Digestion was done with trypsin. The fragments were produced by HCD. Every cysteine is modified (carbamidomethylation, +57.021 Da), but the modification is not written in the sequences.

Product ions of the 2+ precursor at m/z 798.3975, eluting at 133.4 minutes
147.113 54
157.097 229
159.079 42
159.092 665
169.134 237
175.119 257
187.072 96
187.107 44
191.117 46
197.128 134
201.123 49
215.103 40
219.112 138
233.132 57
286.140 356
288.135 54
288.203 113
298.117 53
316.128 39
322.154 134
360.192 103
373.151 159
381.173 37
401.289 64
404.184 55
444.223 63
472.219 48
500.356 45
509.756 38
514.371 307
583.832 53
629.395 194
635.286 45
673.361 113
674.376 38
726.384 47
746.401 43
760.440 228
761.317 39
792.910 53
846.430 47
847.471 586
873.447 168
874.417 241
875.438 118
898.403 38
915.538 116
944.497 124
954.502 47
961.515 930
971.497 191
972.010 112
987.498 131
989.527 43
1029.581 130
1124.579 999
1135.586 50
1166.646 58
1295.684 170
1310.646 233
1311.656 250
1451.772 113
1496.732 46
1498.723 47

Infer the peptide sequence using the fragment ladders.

The uncharged mass of the precursor at m/z 798.3975 (2+) is 1594.780 Da.

For the y series, read from the C-terminus and start from water plus a proton (19.018):
y1 175.119: +156.101 = R
y2 288.203: +113.084 = L/I
y3 401.289: +113.086 = L/I
y4 514.371: +113.082 = L/I
y5 629.395: +115.024 = D
y6 760.440: +131.045 = M
y7 847.471: +87.031 = S
y8 961.515: +114.044 = N
y9 1124.579: +163.064 = Y
y10 1310.646: +186.067 = W
Step from the final y ion to the whole peptide (MH+): 285.14 = a gap (could be E + R, or V + W, in either order)

From a start of one proton (1.007), the b ions read from the N-terminal end:
b(n) 157.097: +156.090 = a gap (could be R, or G + V, in either order)
b(n) 286.140: +129.043 = E
b(n) 472.219: +186.079 = W
b(n) 635.286: +163.067 = Y

Sequence with mass gaps: <156.090>EWYNSMDLLLR. Any L could be I.

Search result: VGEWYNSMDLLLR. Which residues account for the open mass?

156.090 Da is VG, whose residues add up to 156.090.
Its calculated mass is 1594.781 Da, and the precursor gives 1594.780.

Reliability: 99%
Fragment assignments: {"y9": 1124.58, "y8": 961.52, "immonium W": 159.09, "y7": 847.47, "b3": 286.14, "y4": 514.37, "y1": 175.12, "y10 13C": 1311.66, "y10": 1310.65, "b2": 157.10, "y6": 760.44, "y5": 629.40, "internal-GEW": 373.15, "y8-NH3": 944.50, "y2": 288.20, "internal-GE": 187.07, "y3": 401.29, "a4": 444.22, "internal-EW-CO": 288.14, "internal-EW-H2O": 298.12, "b4": 472.22, "y12": 1496.73, "b5": 635.29, "internal-EW": 316.13}